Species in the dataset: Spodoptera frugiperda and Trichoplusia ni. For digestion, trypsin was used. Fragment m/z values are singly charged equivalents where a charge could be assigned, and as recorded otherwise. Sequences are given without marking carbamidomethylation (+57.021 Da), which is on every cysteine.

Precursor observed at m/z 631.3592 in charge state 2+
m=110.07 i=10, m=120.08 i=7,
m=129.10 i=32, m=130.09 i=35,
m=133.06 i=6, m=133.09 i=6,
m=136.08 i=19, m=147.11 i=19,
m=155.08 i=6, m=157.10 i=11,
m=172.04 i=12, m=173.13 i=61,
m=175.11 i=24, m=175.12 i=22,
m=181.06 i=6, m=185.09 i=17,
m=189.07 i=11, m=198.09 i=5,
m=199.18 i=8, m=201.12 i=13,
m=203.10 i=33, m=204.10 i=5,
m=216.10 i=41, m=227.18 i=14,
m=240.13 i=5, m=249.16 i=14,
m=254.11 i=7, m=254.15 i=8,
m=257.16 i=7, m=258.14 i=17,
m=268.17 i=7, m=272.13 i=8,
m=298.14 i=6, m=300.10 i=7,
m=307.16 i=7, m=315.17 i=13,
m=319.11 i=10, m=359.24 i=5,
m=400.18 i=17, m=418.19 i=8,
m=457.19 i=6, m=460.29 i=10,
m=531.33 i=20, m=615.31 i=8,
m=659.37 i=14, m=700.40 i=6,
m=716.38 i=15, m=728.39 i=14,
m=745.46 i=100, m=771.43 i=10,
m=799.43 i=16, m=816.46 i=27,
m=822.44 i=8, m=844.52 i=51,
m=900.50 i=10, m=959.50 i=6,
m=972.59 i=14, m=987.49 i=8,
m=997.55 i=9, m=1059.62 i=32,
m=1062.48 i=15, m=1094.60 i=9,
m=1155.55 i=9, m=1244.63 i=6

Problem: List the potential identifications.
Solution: TTSQVLTATAIR, 0.99

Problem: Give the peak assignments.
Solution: a2 at 175.11, y1 at 175.12, b2-H2O at 185.09, b2 at 203.10, b3-H2O at 272.13, int(SQV) at 315.17, y3 at 359.24, b4-H2O at 400.18, b4 at 418.19, y4 at 460.29, y5 at 531.33, y7 at 745.46, y8 at 844.52, y9 at 972.59, y10 at 1059.62

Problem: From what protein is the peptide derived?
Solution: Fanconi anemia group D2 protein (LOC118262539, A0A9R0CUR9, Spodoptera frugiperda), residues 296 to 307; number of other genes with the same peptide: 1.

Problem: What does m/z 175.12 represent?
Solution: The m/z 175.12 peak is y1, meaning the last residue (R), charge 1+.

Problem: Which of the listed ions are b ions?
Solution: b2 and b4.

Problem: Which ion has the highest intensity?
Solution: Peak m/z 745.46 -> y7: the last 7 residues (LTATAIR), charge 1+.